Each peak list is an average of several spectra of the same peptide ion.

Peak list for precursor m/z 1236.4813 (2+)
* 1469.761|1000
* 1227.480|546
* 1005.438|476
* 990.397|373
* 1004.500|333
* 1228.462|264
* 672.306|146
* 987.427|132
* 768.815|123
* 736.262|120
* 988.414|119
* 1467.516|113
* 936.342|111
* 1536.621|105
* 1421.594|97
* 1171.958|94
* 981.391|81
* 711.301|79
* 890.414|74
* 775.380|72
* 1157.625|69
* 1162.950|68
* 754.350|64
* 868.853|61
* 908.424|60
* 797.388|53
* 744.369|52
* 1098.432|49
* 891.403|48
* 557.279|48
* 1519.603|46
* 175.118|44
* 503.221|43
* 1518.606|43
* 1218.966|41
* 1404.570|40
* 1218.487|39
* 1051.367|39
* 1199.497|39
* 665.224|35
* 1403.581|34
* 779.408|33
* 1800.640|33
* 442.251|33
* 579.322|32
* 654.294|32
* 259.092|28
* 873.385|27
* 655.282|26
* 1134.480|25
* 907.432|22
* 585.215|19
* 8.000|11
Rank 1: ERRDDFAN(deam)ETADDAEAGDSEEE (confidence 99%)
Modifications: deamidation on N8 | Formula: C96H142N28O49 | Share of listed intensity explained: 60% | Order taken from the database: F6-A7, T10-D12, A14-E15, G17-D18, S19-E20
Labelled peaks: 665.22 [y6]; 736.26 [y7]; 936.34 [y9]; 1051.37 [y10]; 1467.52 [y14]; 1800.64 [y17]; 1171.96 [y21^2]; 442.25 [b3]; 557.28 [b4]; 672.31 [b5]; 890.41 [b7]; 1005.44 [b8]; 1134.48 [b9]; 1421.59 [b12]; 711.30 [b12^2]; 1536.62 [b13]; 768.82 [b13^2]; 868.85 [b15^2]; 990.40 [b18^2]; 1098.43 [b20^2]; 1162.95 [b21^2]; 259.09 [y2-18]; 654.29 [b5-18]; 655.28 [b5-17]; 873.39 [b7-17]; 987.43 [b8-18]; 988.41 [b8-17]; 1403.58 [b12-18]; 1404.57 [b12-17]; 1518.61 [b13-18]; 1519.60 [b13-17]; 981.39 [b18-18^2]; 1227.48 [precursor-18^2]; 891.40 [b7 M+1]

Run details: Taxonomy: Escherichia coli. Ions fragmented via HCD.